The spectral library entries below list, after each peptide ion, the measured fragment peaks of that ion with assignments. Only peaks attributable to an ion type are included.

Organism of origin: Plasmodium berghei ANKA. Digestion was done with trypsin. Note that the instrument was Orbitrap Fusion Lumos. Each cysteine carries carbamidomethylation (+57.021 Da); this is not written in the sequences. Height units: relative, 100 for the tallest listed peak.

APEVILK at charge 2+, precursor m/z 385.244
86.096	39	immonium L/I
102.055	5	immonium E
129.102	54	y1-H2O
130.086	39	y1-NH3
141.102	47	a2
147.113	71	y1
169.098	18	b2
185.165	4	internal VI-CO
199.108	32	internal PE-CO
199.181	5	internal IL-CO
201.124	7	internal EV-CO
213.160	13	internal VI
227.103	59	internal PE
227.176	4	internal IL
229.119	30	internal EV
242.187	10	y2-H2O
260.198	58	y2
298.140	9	b3
324.193	7	internal EVI-H2O
326.172	85	internal PEV
340.722	7	y6-H2O²⁺
342.204	20	internal EVI
349.727	100	y6²⁺
373.282	25	y3
397.209	7	b4
439.257	45	internal PEVI
455.288	5	internal EVIL
472.351	35	y4
552.342	7	internal PEVIL
583.383	11	y5-H2O
601.394	74	y5
698.447	23	y6
Reliability: 99%

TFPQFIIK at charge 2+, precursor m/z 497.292
101.071	7	immonium Q
120.081	10	immonium F
129.103	3	y1-H2O
130.087	4	y1-NH3
147.113	5	y1
221.129	100	a2
226.119	14	internal PQ
249.124	7	b2
260.198	3	y2
261.161	2	internal FI
373.189	24	internal FPQ
373.236	20	y6²⁺
373.281	2	y3
486.273	22	internal PQFI
520.352	9	y4
599.358	6	internal PQFII
631.384	3	y5-NH3
648.409	5	y5
745.464	54	y6
Reliability: 99%